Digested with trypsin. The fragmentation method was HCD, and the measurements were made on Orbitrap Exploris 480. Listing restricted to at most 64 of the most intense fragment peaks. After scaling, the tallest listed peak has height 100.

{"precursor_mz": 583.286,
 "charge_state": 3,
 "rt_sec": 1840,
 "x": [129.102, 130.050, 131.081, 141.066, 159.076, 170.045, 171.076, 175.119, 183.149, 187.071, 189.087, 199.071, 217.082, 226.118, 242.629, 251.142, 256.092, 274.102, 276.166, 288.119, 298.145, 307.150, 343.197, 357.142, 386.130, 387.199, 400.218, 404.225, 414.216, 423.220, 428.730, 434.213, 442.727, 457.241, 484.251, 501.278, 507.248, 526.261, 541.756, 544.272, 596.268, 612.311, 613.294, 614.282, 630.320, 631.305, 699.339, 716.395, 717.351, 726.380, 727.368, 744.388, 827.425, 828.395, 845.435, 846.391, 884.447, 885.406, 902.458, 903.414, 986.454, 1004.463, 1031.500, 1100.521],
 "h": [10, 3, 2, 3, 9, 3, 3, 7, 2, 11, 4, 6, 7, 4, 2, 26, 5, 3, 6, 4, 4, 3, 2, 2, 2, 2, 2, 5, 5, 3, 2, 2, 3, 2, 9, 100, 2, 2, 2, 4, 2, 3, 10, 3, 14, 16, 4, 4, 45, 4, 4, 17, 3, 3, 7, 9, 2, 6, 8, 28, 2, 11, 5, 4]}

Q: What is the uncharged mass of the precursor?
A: Subtract 1.00728 from the m/z and multiply the result by 3: 1746.836 Da.

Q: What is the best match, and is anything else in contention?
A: KVDNSSLTGESEPQTR
Assignment confidence: confident

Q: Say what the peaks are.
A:
int(TG-CO): 131.08
int(TG-H2O): 141.07
int(TG): 159.08
y(1)+: 175.12
int(GE): 187.07
int(ES-CO): 189.09
int(ES-H2O): 199.07
int(ES): 217.08
int(PQ): 226.12
y(4)-NH3++: 242.63
y(4)++: 251.14
int(GES-H2O): 256.09
int(GES): 274.10
y(2)+: 276.17
int(TGE): 288.12
b(6)-H2O++: 307.15
b(3)+: 343.20
y(3)-NH3+: 387.20
y(3)+: 404.23
b(8)-H2O++: 414.22
b(8)++: 423.22
b(9)-H2O++: 442.73
b(4)+: 457.24
y(4)-NH3+: 484.25
y(4)+: 501.28
b(10)-H2O++: 507.25
b(5)-H2O+: 526.26
b(5)+: 544.27
y(5)-H2O+: 612.31
b(6)-H2O+: 613.29
b(6)-NH3+: 614.28
y(5)+: 630.32
b(6)+: 631.31
y(6)-H2O+: 699.34
a(7)+: 716.40
y(6)+: 717.35
b(7)-H2O+: 726.38
b(7)-NH3+: 727.37
b(7)+: 744.39
b(8)-H2O+: 827.43
b(8)+: 845.44
y(7)+: 846.39
b(9)-H2O+: 884.45
y(8)-H2O+: 885.41
b(9)+: 902.46
y(8)+: 903.41
y(9)-H2O+: 986.45
y(9)+: 1004.46
b(10)+: 1031.50
b(11)-H2O+: 1100.52

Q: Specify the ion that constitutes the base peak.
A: You are looking at y(4)+ at m/z 501.278, which corresponds to the last 4 residues (PQTR), charge 1+.

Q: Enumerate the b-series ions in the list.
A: b3, b4, b5, b6, b7, b8, b9 and b10.